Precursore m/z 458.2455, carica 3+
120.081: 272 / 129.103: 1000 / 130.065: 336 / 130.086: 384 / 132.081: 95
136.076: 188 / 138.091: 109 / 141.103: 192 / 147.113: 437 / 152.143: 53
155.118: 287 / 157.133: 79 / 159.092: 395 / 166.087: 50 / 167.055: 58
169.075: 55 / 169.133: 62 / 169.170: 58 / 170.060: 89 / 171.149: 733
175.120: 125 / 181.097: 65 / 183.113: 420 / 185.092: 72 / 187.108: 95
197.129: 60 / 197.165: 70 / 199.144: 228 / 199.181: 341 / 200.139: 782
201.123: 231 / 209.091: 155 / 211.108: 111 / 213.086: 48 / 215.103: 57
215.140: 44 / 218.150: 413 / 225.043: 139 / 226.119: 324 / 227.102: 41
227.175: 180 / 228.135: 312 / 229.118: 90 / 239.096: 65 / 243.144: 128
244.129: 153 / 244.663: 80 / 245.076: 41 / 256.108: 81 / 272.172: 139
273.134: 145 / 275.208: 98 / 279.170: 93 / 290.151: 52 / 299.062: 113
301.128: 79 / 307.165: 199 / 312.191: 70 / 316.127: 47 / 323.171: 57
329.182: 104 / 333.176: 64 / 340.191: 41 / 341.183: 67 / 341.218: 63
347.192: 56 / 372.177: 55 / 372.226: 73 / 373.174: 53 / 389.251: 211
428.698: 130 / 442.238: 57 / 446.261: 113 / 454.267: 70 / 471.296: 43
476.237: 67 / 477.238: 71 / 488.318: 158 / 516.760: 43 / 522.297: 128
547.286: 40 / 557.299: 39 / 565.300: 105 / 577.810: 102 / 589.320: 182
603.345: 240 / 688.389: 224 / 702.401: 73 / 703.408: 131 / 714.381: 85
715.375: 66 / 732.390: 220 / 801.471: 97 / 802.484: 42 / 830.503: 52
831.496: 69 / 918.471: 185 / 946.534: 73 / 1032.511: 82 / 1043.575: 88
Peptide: NLINWEDVNKK
Estimated confidence: very high
Runners-up: n/a
Elemental formula: C61H97N17O19
Calculated mass: 1371.7147 Da
Error: +0.0 ppm
Matched intensity: 34%
Bonds covered: 9 of 10
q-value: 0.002
Observed mass: 1371.715 Da
Order not fixed by the main ion series: N1-L2
Peak labels: {"y1-H2O+": 129.103, "y1-NH3+": 130.086, "y1+": 147.113, "W immonium": 159.092, "a2+": 200.139, "b2-NH3+": 211.108, "b2+": 228.135, "y4++": 244.663, "y2+": 275.208, "b3+": 341.218, "y3-NH3+": 372.226, "y3+": 389.251, "y4-NH3+": 471.296, "y4+": 488.318, "y8++": 516.760, "y5+": 603.345, "y6-H2O+": 714.381, "y6+": 732.390, "y7+": 918.471, "y8+": 1032.511}

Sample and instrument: Recorded for this sample: organism: Clostridium kluyveri-dominated enrichment culture; material: cell pellet; medium: mineral medium. The proteins had been digested by trypsin. MS/MS on Q Exactive, fragmentation by HCD.